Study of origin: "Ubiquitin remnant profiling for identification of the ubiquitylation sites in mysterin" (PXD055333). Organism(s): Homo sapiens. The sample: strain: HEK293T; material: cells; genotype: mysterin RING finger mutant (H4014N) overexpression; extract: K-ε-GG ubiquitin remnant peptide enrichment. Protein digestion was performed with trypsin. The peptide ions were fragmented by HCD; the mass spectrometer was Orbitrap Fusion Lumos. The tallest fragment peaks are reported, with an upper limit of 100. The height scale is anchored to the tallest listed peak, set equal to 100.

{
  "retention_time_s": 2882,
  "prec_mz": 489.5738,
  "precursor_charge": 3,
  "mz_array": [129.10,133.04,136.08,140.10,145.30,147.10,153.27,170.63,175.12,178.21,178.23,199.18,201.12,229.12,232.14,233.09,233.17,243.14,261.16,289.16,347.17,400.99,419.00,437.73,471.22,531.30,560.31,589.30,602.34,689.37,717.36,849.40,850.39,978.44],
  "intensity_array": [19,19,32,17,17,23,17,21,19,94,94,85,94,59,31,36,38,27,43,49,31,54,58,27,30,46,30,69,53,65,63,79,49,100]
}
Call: VEFLEC[Carbamidomethyl]SAK[GG]GGR (firm, 99%)
PTMs: carbamidomethylation on C6 and a diglycine remnant of ubiquitin on K9
Molecular formula: C61H99N19O21S
Calculated mass: 1465.6984 Da
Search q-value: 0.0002
Organism: Homo sapiens
Precursor neutral mass: 1465.700 Da
Order not fixed by the main ion series: V1-E2, F3-L4
Annotated peaks: 175.12 y1+ +R | 232.14 y2+ +G | 289.16 y3+ +G | 531.30 y4+ +K[GG] | 602.34 y5+ +A | 689.37 y6+ +S | 849.40 y7+ +C[Carbamidomethyl] | 978.44 y8+ +E | 229.12 b2+ +VE | 201.12 a2+ | 133.04 imm. C(cam)